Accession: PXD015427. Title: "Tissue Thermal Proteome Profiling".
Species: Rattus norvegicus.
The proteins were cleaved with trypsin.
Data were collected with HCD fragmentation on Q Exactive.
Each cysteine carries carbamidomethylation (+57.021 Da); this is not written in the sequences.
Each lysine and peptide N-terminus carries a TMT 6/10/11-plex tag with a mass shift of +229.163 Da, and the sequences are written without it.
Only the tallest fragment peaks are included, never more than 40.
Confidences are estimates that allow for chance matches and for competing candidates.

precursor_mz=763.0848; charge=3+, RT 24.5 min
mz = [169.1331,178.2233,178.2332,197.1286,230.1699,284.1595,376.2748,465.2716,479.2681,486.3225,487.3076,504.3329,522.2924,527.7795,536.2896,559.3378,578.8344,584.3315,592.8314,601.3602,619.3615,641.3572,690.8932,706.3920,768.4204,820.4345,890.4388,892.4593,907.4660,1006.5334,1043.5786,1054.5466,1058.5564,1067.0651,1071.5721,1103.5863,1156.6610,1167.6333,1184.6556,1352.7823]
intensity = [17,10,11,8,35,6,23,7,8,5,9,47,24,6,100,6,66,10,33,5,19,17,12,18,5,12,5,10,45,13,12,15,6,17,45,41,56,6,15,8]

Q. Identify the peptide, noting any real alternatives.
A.
- SQRPSTANIPVSNSDQK	almost certain

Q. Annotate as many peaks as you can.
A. 536.2896 -> b8^2+, 1156.6610 -> a9, 504.3329 -> y2, 907.4660 -> y6, 1071.5721 -> b8, 1103.5863 -> y8, 230.1699 -> intact tag, 592.8314 -> b9^2+, 376.2748 -> y1, 619.3615 -> y3, 706.3920 -> y4, 169.1331 -> internal-PV-CO, 641.3572 -> b10^2+, 1054.5466 -> b8-NH3, 1184.6556 -> b9, 1006.5334 -> y7, 820.4345 -> y5, 1043.5786 -> a8, 690.8932 -> b11^2+, 584.3315 -> b3-NH3, 892.4593 -> b15^2+, 487.3076 -> y2-NH3, 197.1286 -> internal-PV, 479.2681 -> b7^2+, 527.7795 -> b8-NH3^2+, 1167.6333 -> b9-NH3, 284.1595 -> internal-PVS, 890.4388 -> y6-NH3, 601.3602 -> b3, 486.3225 -> y2-H2O, 768.4204 -> b5-NH3

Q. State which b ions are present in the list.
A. b3, b7, b8, b9, b10, b11 and b15.

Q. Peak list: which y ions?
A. y1, y2, y3, y4, y5, y6, y7 and y8.

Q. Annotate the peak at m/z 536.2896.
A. m/z 536.2896 corresponds to b8^2+, i.e. the first 8 residues (SQRPSTAN), charge 2+.

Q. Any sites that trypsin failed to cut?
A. Missed cleavages: none.